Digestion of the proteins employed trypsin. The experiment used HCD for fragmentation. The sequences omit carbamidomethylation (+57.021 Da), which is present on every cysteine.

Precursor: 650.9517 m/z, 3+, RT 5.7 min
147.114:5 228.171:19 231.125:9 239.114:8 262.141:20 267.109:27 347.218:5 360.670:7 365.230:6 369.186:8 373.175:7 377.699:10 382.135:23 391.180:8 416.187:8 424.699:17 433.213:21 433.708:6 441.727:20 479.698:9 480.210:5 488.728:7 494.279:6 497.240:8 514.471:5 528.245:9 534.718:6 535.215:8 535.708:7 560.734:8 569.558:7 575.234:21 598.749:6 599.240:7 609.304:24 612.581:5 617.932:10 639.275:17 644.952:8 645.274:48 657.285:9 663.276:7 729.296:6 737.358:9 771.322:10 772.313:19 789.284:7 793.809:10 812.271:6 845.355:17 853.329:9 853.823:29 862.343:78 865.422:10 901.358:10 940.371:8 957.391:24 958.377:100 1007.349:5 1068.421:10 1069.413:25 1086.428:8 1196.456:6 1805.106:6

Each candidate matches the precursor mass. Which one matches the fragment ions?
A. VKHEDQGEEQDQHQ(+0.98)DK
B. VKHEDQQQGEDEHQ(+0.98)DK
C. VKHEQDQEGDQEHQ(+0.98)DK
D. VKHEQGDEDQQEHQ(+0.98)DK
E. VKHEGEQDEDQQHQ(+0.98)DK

Answer B: VKHEDQQQGEDEHQ(+0.98)DK. Matched b and y ions: 15 for A, 23 for B, 18 for C, 12 for D and 11 for E.

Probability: 0.99
Marked peaks:
ion	m/z
y8+	958.377
y14++	862.343
p-NH3+++	645.274
y14-NH3++	853.823
internal HE	267.109
y9-NH3+	1069.413
b5+	609.304
internal HED	382.135
b7++	433.213
y14+++	575.234
y2+	262.141
y6+	772.313
b2+	228.171
b14++	845.355
y5-H2O+	639.275
b7-NH3++	424.699
y7+	901.358
b7+	865.422
y9-H2O+	1068.421
y13++	793.809
y15+++	617.932
y14-H2O++	853.329
y5+	657.285
b6+	737.358
y8++	479.698
y4+	528.245
y9+	1086.428
b6++	369.186
y3+	391.180
p-H2O+++	644.952
y9-NH3++	535.215
internal HE-CO	239.114
b8++	497.240
y8-H2O+	940.371
b8-NH3++	488.728
y3-H2O+	373.175
b6-NH3++	360.670
y11-NH3++	663.276
y10-NH3++	599.240
b3+	365.230
y10-H2O++	598.749
y12++	729.296
y9-H2O++	534.718
b4+	494.279
y1+	147.114
b3-H2O+	347.218